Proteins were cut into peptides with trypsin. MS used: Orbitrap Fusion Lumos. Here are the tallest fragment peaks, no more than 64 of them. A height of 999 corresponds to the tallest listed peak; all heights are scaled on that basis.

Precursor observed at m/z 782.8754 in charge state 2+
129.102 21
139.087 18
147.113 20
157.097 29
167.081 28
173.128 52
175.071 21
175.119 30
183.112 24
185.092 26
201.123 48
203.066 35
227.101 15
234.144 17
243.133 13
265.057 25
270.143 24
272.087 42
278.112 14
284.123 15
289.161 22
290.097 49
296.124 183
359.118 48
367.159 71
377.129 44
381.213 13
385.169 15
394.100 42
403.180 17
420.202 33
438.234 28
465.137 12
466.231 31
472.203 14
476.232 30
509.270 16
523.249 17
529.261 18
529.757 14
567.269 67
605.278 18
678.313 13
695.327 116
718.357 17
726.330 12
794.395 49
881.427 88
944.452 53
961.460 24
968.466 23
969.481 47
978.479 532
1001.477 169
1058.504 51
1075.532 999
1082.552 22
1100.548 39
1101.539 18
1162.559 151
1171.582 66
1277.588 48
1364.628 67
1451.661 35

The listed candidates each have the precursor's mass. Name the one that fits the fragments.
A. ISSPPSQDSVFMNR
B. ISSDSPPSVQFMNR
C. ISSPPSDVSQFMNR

Result: B, ISSDSPPSVQFMNR. Compare the matched b and y ions: 9 for A, 16 for B and 11 for C.

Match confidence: firm
Annotated peaks: y1 (175.12), y2 (289.16), y3 (420.20), y4 (567.27), y5 (695.33), y6 (794.40), y7 (881.43), y8 (978.48), y9 (1075.53), y10 (1162.56), y11 (1277.59), y12 (1364.63), y13 (1451.66), y13²⁺ (726.33), b2 (201.12), b4 (403.18), y8-NH3 (961.46), y9-NH3 (1058.50), y9-H2O²⁺ (529.26), y9-NH3²⁺ (529.76), b2-H2O (183.11), b3-H2O (270.14), b4-H2O (385.17), b5-H2O (472.20), a2 (173.13), internal SP-CO (157.10), internal SP-H2O (167.08), internal SS (175.07), internal SP (185.09), internal SD (203.07), internal SSD-H2O (272.09), internal SSD (290.10), internal SSDS (377.13), internal PPSV (381.21), internal PPSVQ (509.27)